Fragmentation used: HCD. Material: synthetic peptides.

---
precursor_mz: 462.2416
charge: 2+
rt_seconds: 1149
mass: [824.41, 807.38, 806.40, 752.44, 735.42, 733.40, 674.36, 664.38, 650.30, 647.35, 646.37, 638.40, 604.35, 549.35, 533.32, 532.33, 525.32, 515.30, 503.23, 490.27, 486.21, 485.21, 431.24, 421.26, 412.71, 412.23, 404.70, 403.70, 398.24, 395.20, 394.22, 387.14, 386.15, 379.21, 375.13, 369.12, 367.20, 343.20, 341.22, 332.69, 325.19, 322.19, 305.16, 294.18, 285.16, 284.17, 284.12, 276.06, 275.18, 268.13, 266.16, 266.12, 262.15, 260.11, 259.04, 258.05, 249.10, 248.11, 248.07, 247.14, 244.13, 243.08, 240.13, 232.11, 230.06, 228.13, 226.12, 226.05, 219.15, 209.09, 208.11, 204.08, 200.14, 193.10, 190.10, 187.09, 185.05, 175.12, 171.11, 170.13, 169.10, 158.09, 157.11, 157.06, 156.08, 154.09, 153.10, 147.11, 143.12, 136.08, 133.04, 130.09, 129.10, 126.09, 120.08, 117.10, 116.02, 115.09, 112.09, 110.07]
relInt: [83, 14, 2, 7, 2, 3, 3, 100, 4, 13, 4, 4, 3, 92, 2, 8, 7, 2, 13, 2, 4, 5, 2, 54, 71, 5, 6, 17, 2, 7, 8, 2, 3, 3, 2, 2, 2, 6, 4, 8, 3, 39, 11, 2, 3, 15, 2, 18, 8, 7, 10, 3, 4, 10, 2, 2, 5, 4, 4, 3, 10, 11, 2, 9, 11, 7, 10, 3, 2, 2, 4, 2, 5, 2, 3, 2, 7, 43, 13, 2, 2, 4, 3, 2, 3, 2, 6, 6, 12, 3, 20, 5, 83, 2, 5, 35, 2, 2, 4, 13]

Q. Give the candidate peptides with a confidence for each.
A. VC[+57.0215]DKVFR, firm

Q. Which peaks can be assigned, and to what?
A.
| m/z | ion |
|---|---|
| 112.09 | R-NH3 immonium |
| 120.08 | F immonium |
| 133.04 | C(cam) immonium |
| 157.11 | y1-H2O |
| 158.09 | y1-NH3 |
| 175.12 | y1 |
| 219.15 | VF-CO internal |
| 232.11 | a2 |
| 244.13 | DK internal |
| 247.14 | VF internal |
| 248.07 | C[+57.0215]D-CO internal |
| 260.11 | b2 |
| 275.18 | y4++ |
| 276.06 | C[+57.0215]D internal |
| 305.16 | y2-NH3 |
| 322.19 | y2 |
| 332.69 | y5++ |
| 343.20 | DKV internal |
| 375.13 | b3 |
| 403.70 | y6-H2O++ |
| 412.71 | y6++ |
| 421.26 | y3 |
| 485.21 | b4-H2O |
| 486.21 | b4-NH3 |
| 503.23 | b4 |
| 532.33 | y4-NH3 |
| 549.35 | y4 |
| 646.37 | y5-H2O |
| 647.35 | y5-NH3 |
| 664.38 | y5 |
| 806.40 | y6-H2O |
| 807.38 | y6-NH3 |
| 824.41 | y6 |

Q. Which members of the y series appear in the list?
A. y1, y2, y3, y4, y5 and y6.